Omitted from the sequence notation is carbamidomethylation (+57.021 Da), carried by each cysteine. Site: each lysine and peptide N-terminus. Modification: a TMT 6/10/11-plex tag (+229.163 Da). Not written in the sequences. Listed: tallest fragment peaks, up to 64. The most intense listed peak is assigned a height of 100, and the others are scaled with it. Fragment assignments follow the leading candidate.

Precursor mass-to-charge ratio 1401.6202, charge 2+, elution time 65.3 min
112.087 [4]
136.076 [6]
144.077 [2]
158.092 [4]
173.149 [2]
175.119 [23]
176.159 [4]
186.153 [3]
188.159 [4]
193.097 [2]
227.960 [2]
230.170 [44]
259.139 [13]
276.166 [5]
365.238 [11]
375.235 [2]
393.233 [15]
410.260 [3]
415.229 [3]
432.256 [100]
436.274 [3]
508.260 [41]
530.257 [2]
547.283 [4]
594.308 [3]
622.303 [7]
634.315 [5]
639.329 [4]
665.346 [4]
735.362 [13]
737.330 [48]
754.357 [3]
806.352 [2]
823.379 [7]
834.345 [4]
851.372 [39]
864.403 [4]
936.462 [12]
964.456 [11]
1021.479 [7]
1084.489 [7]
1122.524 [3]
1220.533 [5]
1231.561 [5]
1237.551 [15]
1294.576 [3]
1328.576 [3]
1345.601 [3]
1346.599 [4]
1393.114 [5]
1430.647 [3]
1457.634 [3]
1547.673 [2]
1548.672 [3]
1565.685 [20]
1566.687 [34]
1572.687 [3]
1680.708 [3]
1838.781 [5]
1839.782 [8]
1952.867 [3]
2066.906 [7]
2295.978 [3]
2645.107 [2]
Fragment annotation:
432.256  y4
737.330  b4
230.170  intact tag
508.260  b2
851.372  b5
1566.687  y14 isotope
175.119  y1
1565.685  y14
1237.551  b9
393.233  b1
259.139  y2-NH3
735.362  y7
936.462  a6
964.456  b6
365.238  a1
1839.782  y17 isotope
622.303  b3
1021.479  b7
823.379  a5
1084.489  y10
136.076  imm. Y
1393.114  precursor-NH3++
634.315  y6
1220.533  b9-NH3
1838.781  y17
1231.561  y11
276.166  y2
158.092  y1-NH3
547.283  y5
834.345  b5-NH3
112.087  imm. R-NH3
864.403  y8
1346.599  y12 isotope
415.229  y4-NH3
1294.576  b10
1345.601  y12
1548.672  y14-NH3
1122.524  b8
1328.576  y12-NH3
594.308  a3
1680.708  y15
1457.634  b11
530.257  y5-NH3
1547.673  y14-H2O
375.235  y3
Best match: YDNDNIGTDGYNFGYETSDGVTR
Match confidence: almost certain, 99%
Also possible: -
Calculated mass: 2801.2256 Da | Precursor mass error: +0.1 ppm | Matched intensity: 90% | Protein match: Cuticular protein 65Av (Cpr65Av, Q8I0P8) | Precursor neutral mass: 2801.226 Da | Order not shown by the fragments: G14-Y15

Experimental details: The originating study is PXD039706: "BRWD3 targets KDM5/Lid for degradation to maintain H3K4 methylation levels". The biological material was derived from Drosophila melanogaster. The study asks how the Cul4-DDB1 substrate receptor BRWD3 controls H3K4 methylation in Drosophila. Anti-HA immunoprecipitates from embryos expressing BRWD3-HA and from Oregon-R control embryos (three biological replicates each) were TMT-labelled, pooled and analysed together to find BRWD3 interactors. Experimental condition: material: embryos; time: 18-24 h after egg laying; extract: anti-HA immunoprecipitation; mixed conditions: BRWD3-HA IP and Oregon-R control IP, 3 replicates each. Protein cleavage by trypsin. Which instrument and fragmentation? Orbitrap Fusion and HCD.